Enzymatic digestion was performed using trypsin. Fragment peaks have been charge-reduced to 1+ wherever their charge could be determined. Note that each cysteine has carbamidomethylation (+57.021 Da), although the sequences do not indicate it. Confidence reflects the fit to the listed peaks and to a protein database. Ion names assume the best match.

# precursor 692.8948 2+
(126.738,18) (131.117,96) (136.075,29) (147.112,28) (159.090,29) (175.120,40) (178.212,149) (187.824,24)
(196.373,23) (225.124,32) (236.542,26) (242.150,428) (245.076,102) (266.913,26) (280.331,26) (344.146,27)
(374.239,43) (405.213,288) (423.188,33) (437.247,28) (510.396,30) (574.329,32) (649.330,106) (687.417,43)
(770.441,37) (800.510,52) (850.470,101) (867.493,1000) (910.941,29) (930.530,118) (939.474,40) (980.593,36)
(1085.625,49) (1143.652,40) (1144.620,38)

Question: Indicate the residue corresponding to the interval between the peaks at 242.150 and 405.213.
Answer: The gap is 163.063, which matches tyrosine (Y), residue mass 163.063.

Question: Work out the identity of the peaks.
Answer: 147.11 = y1 +K, 374.24 = y3 +NL, 770.44 = y7, 867.49 = y8 +P, 242.15 = b2 +LQ, 405.21 = b3 +Y, 850.47 = y8-NH3, 225.12 = b2-NH3, 136.08 = imm. Y

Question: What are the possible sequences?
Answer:
  LQYLPPEIGNLK | 99%

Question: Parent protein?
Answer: Protein lap4 isoform X1 (LOC118269574, A0A9R0ED79, Spodoptera frugiperda), residues 209 to 220; it is shared, with other genes numbering 2.